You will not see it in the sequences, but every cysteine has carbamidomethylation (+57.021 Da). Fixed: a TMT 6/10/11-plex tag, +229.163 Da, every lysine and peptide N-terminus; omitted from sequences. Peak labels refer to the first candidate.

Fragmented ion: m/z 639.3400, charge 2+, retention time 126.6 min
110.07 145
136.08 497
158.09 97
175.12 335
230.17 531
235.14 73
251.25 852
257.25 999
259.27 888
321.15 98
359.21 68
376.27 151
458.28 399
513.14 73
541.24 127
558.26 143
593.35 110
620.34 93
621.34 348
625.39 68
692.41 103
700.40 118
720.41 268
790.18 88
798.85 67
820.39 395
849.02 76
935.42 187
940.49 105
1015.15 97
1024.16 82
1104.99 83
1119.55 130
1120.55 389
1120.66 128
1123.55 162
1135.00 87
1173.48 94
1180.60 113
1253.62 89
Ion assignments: 136.08 [imm(Y)] | 158.09 [y1-NH3] | 175.12 [y1] | 230.17 [intact tag] | 321.15 [y2-NH3] | 458.28 [b2] | 541.24 [y4-NH3] | 558.26 [y4] | 593.35 [a3] | 621.34 [b3] | 692.41 [a4] | 720.41 [b4] | 820.39 [y6] | 935.42 [y7] | 940.49 [b6]
Sequence: LDYVYGYR (confidence 99%)
Monoisotopic mass: 1276.6655 Da
Precursor mass error: -0.0 ppm
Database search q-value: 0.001
From protein: Echinoderm microtubule-associated protein-like 6 (MGAL_10B049191, A0A8B6BJR3)
Location: 1246-1253
Species: Mytilus galloprovincialis
Observed mass: 1276.665 Da

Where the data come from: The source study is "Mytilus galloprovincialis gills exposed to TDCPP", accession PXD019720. The specimen is from Mytilus galloprovincialis. Recorded for this sample: run type: fraction series; material: gills; mixed conditions: control, solvent control (acetone) and TDCPP 10 µg/L at 7 and 28 days; extract: high pH reversed-phase peptide fraction; fraction: fraction 4. Enzyme used for proteolysis: trypsin. The mass spectrometer used for acquisition was LTQ Orbitrap Elite.